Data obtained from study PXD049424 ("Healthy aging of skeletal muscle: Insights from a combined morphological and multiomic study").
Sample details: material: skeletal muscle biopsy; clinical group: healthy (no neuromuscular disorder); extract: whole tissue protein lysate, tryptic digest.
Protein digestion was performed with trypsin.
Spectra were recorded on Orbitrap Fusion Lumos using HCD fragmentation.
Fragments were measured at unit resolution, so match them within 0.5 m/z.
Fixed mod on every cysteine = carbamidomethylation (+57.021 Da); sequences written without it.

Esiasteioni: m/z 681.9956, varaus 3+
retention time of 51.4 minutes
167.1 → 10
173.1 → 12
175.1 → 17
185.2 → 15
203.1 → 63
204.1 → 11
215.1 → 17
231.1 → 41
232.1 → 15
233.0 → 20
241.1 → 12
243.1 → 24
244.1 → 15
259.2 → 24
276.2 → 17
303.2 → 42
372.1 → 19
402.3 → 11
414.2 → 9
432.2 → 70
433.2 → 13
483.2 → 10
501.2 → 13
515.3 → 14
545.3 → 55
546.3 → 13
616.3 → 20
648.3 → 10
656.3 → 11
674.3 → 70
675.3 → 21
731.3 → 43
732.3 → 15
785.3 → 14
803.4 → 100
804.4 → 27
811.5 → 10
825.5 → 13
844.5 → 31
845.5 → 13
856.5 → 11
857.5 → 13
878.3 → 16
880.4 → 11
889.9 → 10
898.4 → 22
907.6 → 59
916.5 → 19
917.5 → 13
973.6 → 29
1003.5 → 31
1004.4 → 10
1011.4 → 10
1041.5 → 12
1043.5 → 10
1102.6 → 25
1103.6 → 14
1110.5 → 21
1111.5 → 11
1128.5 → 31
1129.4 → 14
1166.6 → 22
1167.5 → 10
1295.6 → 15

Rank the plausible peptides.
VMFQDKEYSIEEIEAGR (secure)

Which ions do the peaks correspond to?
- 175.1: y1
- 203.1: a2
- 215.1: y2-NH3
- 231.1: b2
- 232.1: y2
- 303.2: y3
- 402.3: y7++
- 414.2: y4-H2O
- 432.2: y4
- 433.2: y4 13C
- 545.3: y5
- 546.3: y5 13C
- 648.3: y11++
- 674.3: y6
- 675.3: y6 13C
- 731.3: b6-H2O
- 785.3: y7-H2O
- 803.4: y7
- 804.4: y7 13C
- 878.3: b7
- 907.6: y15++
- 916.5: y8
- 917.5: y8 13C
- 1003.5: y9
- 1004.4: y9 13C
- 1041.5: b8
- 1110.5: b9-H2O
- 1111.5: b9-H2O 13C
- 1128.5: b9
- 1129.4: b9 13C
- 1166.6: y10
- 1167.5: y10 13C
- 1295.6: y11

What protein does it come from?
Dysferlin (DYSF, O75923), residues 1721 to 1737.

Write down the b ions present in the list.
b2, b7, b8 and b9.

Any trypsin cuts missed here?
1 missed: after K6.